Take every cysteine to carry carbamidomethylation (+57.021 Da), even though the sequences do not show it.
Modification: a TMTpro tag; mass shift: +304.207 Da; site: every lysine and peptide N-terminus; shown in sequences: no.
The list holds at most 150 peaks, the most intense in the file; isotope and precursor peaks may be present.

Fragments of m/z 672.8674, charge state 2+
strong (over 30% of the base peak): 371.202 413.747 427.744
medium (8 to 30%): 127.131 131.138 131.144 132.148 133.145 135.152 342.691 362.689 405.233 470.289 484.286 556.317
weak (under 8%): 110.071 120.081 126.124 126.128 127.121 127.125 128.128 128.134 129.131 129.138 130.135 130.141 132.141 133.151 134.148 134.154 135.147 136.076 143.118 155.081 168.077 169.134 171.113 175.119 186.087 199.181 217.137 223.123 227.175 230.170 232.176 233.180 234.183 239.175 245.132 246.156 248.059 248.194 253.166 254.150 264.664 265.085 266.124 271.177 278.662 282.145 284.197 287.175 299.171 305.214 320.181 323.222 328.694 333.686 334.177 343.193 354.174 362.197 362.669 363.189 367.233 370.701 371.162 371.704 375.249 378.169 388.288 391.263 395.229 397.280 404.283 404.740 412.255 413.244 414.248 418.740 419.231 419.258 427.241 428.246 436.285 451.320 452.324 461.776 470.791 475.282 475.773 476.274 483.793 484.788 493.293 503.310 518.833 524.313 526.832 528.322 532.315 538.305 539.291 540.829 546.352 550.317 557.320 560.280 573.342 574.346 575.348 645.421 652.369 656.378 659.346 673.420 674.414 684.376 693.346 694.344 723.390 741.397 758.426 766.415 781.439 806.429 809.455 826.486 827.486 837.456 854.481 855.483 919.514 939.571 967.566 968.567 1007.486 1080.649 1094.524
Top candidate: NHQGLLLMD
Assignment confidence: 0.99
Other candidates: none found
Modifications: only the fixed ones | Elemental formula: C52[13C]7H98N14[15N]2O17S | Precursor mass error: +0.8 ppm | Share of listed intensity explained: 73% | Cleavages seen: 7 of 8 | Measured neutral mass: 1343.720 Da | Termini: one end was not made by the enzyme | Order taken from the database: M8-D9
Fragment ions:
- b4(2+), 371.202
- b5(2+), 427.744
- b6(2+), 484.286
- b2, 556.317
- tag reporter, 132.148
- b4-17(2+), 362.689
- tag reporter, 127.131
- tag reporter, 135.152
- tag reporter, 131.144
- tag reporter, 133.145
- tag reporter, 131.138
- tag reporter, 130.141
- tag reporter, 132.141
- tag reporter, 126.128
- tag reporter, 127.125
- b5-17(2+), 419.231
- tag reporter, 129.131
- b5, 854.481
- tag reporter, 134.154
- b1, 419.258
- b4(2+) M+1, 371.704
- tag reporter, 128.134
- tag reporter, 134.148
- y2, 265.085
- b4, 741.397
- b5(2+) M+1, 428.246
- H immonium, 110.071
- a2, 528.322
- a5, 826.486
- b3, 684.376
- tag reporter, 129.138
- LM-28 internal, 217.137
- b6-17(2+), 475.773
- tag reporter, 133.151
- b6, 967.566
- b7(2+), 540.829
- b6(2+) M+1, 484.788
- tag reporter, 130.135
- tag reporter, 128.128
- QGL internal, 299.171
- LL internal, 227.175
- b4-18(2+), 362.197
- LM internal, 245.132
- QG internal, 186.087
- GLL internal, 284.197
- LL-28 internal, 199.181
- cleaved tag, 305.214
- b5-18(2+), 418.740
- a6, 939.571
- a3, 656.378
- b6-18(2+), 475.282
- GL internal, 171.113
- b2 M+1, 557.320
- QGLL internal, 412.255
- a1, 391.263
- b7, 1080.649
- b4-17(2+) M+1, 363.189
- GLLL internal, 397.280
- b5-17, 837.456
- b7-17(2+), 532.315
- b2-17, 539.291
- GL-28 internal, 143.118
- b5 M+1, 855.483
- y3, 378.169
- b2-18, 538.305
- HQ internal, 266.124
- tag reporter, 135.147
- b4-18, 723.390
- tag reporter, 126.124
- tag reporter, 127.121
- b6-17(2+) M+1, 476.274
- b6 M+1, 968.567
- a5 M+1, 827.486

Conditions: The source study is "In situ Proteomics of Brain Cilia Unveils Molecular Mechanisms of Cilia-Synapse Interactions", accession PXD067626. Species sampled: Mus musculus. Experimental condition: extract: streptavidin-enriched biotinylated proteins; fraction: fraction 6. Proteins were digested with trypsin. The experiment used HCD for fragmentation.